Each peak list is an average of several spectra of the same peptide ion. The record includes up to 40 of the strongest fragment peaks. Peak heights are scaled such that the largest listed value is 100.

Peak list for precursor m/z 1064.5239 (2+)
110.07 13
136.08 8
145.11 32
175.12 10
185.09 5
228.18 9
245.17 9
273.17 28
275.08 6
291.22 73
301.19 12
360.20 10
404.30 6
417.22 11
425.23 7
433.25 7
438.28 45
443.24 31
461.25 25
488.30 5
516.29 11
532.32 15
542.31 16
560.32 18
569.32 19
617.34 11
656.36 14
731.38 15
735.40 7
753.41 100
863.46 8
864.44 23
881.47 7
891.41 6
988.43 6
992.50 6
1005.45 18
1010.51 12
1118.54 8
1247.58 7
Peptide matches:
1. (+144.10)-QSTVGNC(+57.02)NIEQPSMFK(+144.10): 99%
Monoisotopic mass: 2127.0332 Da
Stretches of unproven order: none
Assignments: whole tag = 145.11, int PS = 185.09, a1 = 245.17, b1 = 273.17, int NC(+57.02) = 275.08, y1 = 291.22, b2 = 360.20, a3 = 433.25, y2 = 438.28, b3-H2O = 443.24, b3 = 461.25, a4 = 532.32, b4-H2O = 542.31, b4 = 560.32, y3 = 569.32, b5 = 617.34, y4 = 656.36, b6 = 731.38, y5-H2O = 735.40, y5 = 753.41, y6-H2O = 863.46, y6-NH3 = 864.44, y6 = 881.47, b7 = 891.41, b8-NH3 = 988.43, y7-H2O = 992.50, b8 = 1005.45, y7 = 1010.51, b9 = 1118.54, b10 = 1247.58

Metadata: Sample from Plasmodium falciparum. Fragment ions were generated by HCD.